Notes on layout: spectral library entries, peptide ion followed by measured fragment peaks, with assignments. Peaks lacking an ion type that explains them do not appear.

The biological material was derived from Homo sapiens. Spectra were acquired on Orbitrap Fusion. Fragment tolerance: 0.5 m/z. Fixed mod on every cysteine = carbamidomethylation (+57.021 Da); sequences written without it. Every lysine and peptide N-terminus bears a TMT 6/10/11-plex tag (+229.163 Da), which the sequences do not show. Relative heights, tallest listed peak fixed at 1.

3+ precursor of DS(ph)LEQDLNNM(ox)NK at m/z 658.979
345.06:0.190 (b1)
359.15:0.144 (y1-NH3)
376.17:1.000 (y1)
414.12:0.142 (b2-H3PO4)
490.15:0.992 (y2 or y6^2)
499.03:0.200 (b6^2)
527.22:0.818 (b3-H3PO4)
626.17:0.487 (prec-H3PO4^3)
637.30:0.308 (y3)
656.20:0.242 (b4-H3PO4)
751.24:0.366 (y4)
754.32:0.652 (b4)
784.27:0.434 (b5-H3PO4)
848.27:0.199 (y5-NH3)
865.25:0.220 (y5 or b5-NH3)
882.32:0.469 (b5)
899.30:0.687 (b6-H3PO4)
900.18:0.211 (b6-H3PO4 iso1)
997.27:0.875 (b6)
998.17:0.244 (b6 iso1)
1110.38:0.316 (b7)
1126.43:0.153 (b8-H3PO4)
Confidence in the match: almost certain, 99%

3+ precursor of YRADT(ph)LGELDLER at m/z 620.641
175.08:0.061 (y1)
368.20:0.154 (b4^2)
409.68:0.182 (b5-H3PO4^2)
417.14:0.093 (y3)
466.23:0.043 (b6-H3PO4^2)
559.35:0.039 (b8-H3PO4^2)
587.98:1.000 (prec-H3PO4^3)
645.33:0.037 (y5)
673.28:0.111 (b10-H3PO4^2)
722.25:0.035 (b10^2)
729.85:0.030 (b11-H3PO4^2)
794.34:0.043 (b12-H3PO4^2)
831.34:0.078 (y7)
832.17:0.014 (y7 iso1)
944.49:0.053 (y8)
1027.42:0.036 (y9-H3PO4)
Confidence in the match: almost certain, 99%